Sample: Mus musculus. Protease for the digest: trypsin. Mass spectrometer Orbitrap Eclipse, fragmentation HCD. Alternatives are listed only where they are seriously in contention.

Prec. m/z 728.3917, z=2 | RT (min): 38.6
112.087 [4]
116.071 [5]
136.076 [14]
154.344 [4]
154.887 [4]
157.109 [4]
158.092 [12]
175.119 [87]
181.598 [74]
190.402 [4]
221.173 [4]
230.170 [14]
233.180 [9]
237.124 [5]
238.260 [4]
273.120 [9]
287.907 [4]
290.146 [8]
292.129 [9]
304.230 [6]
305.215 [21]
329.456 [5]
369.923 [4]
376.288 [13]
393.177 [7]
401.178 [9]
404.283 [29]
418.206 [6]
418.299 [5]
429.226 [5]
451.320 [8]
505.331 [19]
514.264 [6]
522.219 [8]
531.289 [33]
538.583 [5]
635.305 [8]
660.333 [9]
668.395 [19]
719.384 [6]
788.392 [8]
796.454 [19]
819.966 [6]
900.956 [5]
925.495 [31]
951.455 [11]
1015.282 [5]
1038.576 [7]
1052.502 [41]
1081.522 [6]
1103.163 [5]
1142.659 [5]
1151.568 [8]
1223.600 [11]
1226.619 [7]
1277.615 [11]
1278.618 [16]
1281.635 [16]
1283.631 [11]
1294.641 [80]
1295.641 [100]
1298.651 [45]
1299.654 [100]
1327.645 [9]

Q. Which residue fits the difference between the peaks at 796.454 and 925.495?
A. The gap is 129.041, which matches glutamate (E), residue mass 129.043.

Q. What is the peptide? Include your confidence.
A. (+304.21)-VTYQELQDR
Assignment confidence: 99%
Close rivals: n/a

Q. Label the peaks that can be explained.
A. imm. R-NH3 112.087; imm. Y 136.076; y(1)-H2O 157.109; y(1)-NH3 158.092; y(1) 175.119; y(2)-NH3 273.120; y(2) 290.146; tag ion 305.215; a(1) 376.288; internal-TYQ 393.177; y(3)-NH3 401.178; b(1) 404.283; y(3) 418.206; b(2) 505.331; y(4)-NH3 514.264; internal-TYQE 522.219; y(4) 531.289; y(5) 660.333; b(3) 668.395; p-H2O++ 719.384; y(6) 788.392; b(4) 796.454; b(5) 925.495; y(7) 951.455; b(6) 1038.576; y(8) 1052.502

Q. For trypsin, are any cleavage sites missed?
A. No missed sites.

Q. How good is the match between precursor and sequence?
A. Theory gives m/z 728.3918; the error is then -0.1 ppm.